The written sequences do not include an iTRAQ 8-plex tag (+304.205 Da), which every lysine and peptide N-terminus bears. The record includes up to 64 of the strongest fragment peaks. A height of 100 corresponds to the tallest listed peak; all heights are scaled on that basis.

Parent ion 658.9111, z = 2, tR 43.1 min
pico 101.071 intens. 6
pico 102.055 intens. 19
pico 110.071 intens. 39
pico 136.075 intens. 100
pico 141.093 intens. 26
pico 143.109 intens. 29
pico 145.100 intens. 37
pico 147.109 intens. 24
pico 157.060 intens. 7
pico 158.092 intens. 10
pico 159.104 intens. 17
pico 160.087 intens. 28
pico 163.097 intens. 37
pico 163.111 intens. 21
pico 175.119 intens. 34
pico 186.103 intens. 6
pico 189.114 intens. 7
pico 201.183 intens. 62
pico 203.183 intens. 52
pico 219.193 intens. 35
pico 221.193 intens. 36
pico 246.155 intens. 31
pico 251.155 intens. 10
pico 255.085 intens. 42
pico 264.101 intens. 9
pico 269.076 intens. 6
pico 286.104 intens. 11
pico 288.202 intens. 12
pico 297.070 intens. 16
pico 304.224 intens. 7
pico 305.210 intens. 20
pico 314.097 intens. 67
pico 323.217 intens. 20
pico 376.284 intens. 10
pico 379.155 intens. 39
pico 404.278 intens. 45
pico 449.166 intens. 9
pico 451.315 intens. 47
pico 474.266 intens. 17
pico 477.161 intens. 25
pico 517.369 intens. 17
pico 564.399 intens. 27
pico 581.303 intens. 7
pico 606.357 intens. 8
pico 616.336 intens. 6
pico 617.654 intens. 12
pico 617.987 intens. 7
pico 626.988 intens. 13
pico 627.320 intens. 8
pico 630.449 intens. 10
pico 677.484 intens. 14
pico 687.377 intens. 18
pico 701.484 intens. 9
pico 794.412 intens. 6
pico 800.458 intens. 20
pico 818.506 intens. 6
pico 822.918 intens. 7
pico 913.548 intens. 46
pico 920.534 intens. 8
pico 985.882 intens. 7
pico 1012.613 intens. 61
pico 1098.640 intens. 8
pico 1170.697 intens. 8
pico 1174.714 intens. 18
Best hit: VLIALQEAR
Confidence in the match: firm
Modifications: only the fixed ones
Formula: C52[13C]7H105N16[15N]O16
Calculated mass: 1315.8130 Da
Share of listed intensity explained: 21%
Bond coverage: 6 of 8
Cleavage: one end was not made by the enzyme
Order not shown by the fragments: L5-E7
Ions assigned:
pico 101.071 intens. 6 (Q immonium)
pico 102.055 intens. 19 (E immonium)
pico 110.071 intens. 39 (?)
pico 136.075 intens. 100 (?)
pico 141.093 intens. 26 (?)
pico 143.109 intens. 29 (?)
pico 145.100 intens. 37 (?)
pico 147.109 intens. 24 (?)
pico 157.060 intens. 7 (?)
pico 158.092 intens. 10 (y1-NH3+)
pico 159.104 intens. 17 (?)
pico 160.087 intens. 28 (?)
pico 163.097 intens. 37 (?)
pico 163.111 intens. 21 (?)
pico 175.119 intens. 34 (y1+)
pico 186.103 intens. 6 (?)
pico 189.114 intens. 7 (?)
pico 201.183 intens. 62 (?)
pico 203.183 intens. 52 (?)
pico 219.193 intens. 35 (?)
pico 221.193 intens. 36 (?)
pico 246.155 intens. 31 (y2+)
pico 251.155 intens. 10 (?)
pico 255.085 intens. 42 (?)
pico 264.101 intens. 9 (?)
pico 269.076 intens. 6 (?)
pico 286.104 intens. 11 (?)
pico 288.202 intens. 12 (?)
pico 297.070 intens. 16 (?)
pico 304.224 intens. 7 (?)
pico 305.210 intens. 20 (cleaved tag)
pico 314.097 intens. 67 (?)
pico 323.217 intens. 20 (?)
pico 376.284 intens. 10 (a1+)
pico 379.155 intens. 39 (?)
pico 404.278 intens. 45 (b1+)
pico 449.166 intens. 9 (?)
pico 451.315 intens. 47 (?)
pico 474.266 intens. 17 (?)
pico 477.161 intens. 25 (?)
pico 517.369 intens. 17 (b2+)
pico 564.399 intens. 27 (?)
pico 581.303 intens. 7 (?)
pico 606.357 intens. 8 (?)
pico 616.336 intens. 6 (y5+)
pico 617.654 intens. 12 (?)
pico 617.987 intens. 7 (?)
pico 626.988 intens. 13 (?)
pico 627.320 intens. 8 (?)
pico 630.449 intens. 10 (b3+)
pico 677.484 intens. 14 (?)
pico 687.377 intens. 18 (y6+)
pico 701.484 intens. 9 (b4+)
pico 794.412 intens. 6 (?)
pico 800.458 intens. 20 (y7+)
pico 818.506 intens. 6 (?)
pico 822.918 intens. 7 (?)
pico 913.548 intens. 46 (y8+)
pico 920.534 intens. 8 (?)
pico 985.882 intens. 7 (?)
pico 1012.613 intens. 61 (?)
pico 1098.640 intens. 8 (?)
pico 1170.697 intens. 8 (?)
pico 1174.714 intens. 18 (?)

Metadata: Conditions of this sample: organism: Mus musculus; strain: C57BL/6; material: circulating small extracellular vesicles from blood; extract: ultracentrifugation-purified small extracellular vesicles, tryptic peptides; diet: control diet and high fat diet samples mixed (iTRAQ). Peptides were generated by digestion with trypsin. Tandem mass spectra were obtained on Q Exactive.